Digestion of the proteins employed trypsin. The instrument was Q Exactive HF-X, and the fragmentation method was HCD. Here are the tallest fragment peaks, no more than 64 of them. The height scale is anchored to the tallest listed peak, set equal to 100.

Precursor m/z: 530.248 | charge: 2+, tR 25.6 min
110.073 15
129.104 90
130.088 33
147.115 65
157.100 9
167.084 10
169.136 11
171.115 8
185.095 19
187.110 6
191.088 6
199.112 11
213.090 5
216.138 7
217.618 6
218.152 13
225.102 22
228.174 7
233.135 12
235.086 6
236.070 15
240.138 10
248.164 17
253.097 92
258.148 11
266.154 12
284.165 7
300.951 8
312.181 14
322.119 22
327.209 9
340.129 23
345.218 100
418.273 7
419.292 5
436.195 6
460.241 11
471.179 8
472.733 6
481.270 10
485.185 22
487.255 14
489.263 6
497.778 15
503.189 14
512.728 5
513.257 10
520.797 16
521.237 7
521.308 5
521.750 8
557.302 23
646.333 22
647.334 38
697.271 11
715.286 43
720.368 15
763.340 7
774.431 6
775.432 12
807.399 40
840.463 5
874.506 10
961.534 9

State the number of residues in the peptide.
The peptide is 9 residues long.

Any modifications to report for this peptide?
Modifications to report: none.

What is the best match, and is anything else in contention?
DHSYPDPTK (high, 99%)

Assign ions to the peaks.
- 110.073: imm. H
- 129.104: y1-H2O+
- 130.088: y1-NH3+
- 147.115: y1+
- 171.115: int PT-CO
- 185.095: int PD-CO
- 199.112: int PT
- 213.090: int PD
- 225.102: a2+
- 235.086: b2-H2O+
- 248.164: y2+
- 253.097: b2+
- 322.119: b3-H2O+
- 327.209: y3-H2O+
- 340.129: b3+
- 345.218: y3+
- 460.241: y4+
- 472.733: y8++
- 485.185: b4-H2O+
- 503.189: b4+
- 521.237: precursor-H2O++
- 557.302: y5+
- 697.271: b6-H2O+
- 715.286: b6+
- 720.368: y6+
- 807.399: y7+

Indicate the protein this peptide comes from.
D-alanine aminotransferase (dat, A0A7Z8CYZ4, Carnobacterium divergens), residues 100 to 108.

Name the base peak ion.
m/z 345.218 is identified as y3+, representing the last 3 residues (PTK), charge 1+.

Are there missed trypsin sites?
Missed cleavages: none.